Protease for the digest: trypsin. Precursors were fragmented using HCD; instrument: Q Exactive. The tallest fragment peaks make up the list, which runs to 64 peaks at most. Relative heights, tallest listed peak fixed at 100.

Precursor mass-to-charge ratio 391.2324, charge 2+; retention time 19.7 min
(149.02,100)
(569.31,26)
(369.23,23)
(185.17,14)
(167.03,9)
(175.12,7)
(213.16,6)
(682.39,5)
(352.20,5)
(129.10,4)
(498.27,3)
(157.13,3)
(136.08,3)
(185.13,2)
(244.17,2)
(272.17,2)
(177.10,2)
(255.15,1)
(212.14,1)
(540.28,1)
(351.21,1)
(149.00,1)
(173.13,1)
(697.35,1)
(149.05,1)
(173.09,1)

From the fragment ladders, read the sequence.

The precursor is at m/z 391.2324, its charge is 2+, and its neutral mass is 780.450 Da.

From a start of water plus a proton (19.018), the y ions read from the C-terminal end:
y1 175.12: +156.10 = R
y2 272.17: +97.05 = P
y3 369.23: +97.06 = P
y4 498.27: +129.04 = E
y5 569.31: +71.04 = A
y6 682.39: +113.08 = L/I
The gap from the last y ion to the whole peptide (MH+) is 99.07, which corresponds to V

Peptide: VLAEPPR | calculated mass: 780.449 Da. These steps cannot tell L from I.

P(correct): 99%
Annotated peaks: 175.12 (y1), 272.17 (y2), 369.23 (y3), 498.27 (y4), 569.31 (y5), 682.39 (y6), 213.16 (b2), 255.15 (y2-17), 351.21 (y3-18), 352.20 (y3-17), 185.17 (a2), 157.13 (LA-28 internal), 185.13 (LA internal)